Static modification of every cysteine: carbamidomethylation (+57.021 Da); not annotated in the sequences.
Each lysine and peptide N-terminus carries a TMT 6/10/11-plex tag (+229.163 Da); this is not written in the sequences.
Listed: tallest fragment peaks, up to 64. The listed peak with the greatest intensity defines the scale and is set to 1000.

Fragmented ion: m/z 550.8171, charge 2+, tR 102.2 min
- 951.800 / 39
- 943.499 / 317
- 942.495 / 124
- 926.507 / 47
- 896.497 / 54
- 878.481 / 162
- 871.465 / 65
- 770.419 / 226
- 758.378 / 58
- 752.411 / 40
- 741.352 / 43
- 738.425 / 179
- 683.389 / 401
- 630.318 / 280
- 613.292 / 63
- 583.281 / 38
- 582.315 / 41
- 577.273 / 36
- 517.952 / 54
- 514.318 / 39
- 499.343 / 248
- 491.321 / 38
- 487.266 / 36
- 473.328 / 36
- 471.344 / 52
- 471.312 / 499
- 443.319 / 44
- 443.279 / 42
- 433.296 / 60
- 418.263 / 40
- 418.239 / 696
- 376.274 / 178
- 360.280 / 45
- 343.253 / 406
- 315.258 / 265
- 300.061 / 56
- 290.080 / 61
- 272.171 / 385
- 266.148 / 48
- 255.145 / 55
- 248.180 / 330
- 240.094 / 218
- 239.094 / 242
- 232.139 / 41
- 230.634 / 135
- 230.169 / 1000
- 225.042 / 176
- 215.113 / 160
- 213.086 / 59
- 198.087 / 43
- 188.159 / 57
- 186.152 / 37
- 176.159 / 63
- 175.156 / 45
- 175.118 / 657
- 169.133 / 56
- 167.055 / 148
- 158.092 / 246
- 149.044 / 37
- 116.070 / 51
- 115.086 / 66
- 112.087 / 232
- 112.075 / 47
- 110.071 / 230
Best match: LQPDSVGR (confidence 99%)
Chemical formula: C44[13C]4H82N13[15N]O15; Calculated monoisotopic mass: 1099.6189 Da; Share of listed intensity explained: 55%; Source protein: Uncharacterized protein (CHLRE_12g517050v5, A8J6A9); Location: 123-130; Taxon: Chlamydomonas reinhardtii; Measured neutral mass: 1099.620 Da; Order not shown by the fragments: P3-D4
Peak assignments: imm. R-NH3 (112.087); y1-NH3 (158.092); y1 (175.118); PD internal (213.086); y2-NH3 (215.113); tag ion (230.169); y2 (232.139); a1 (315.258); b1 (343.253); y4 (418.239); a2 (443.319); b2 (471.312); y6-NH3 (613.292); y6 (630.318); b4 (683.389); y7-NH3 (741.352); b5-H2O (752.411); y7 (758.378); b5 (770.419); b7 (926.507)

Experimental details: Source species: Chlamydomonas reinhardtii. Experimental condition: method: TMT 6-plex, Q Exactive Plus. Peptides were produced with trypsin as the protease. The fragments were produced by HCD.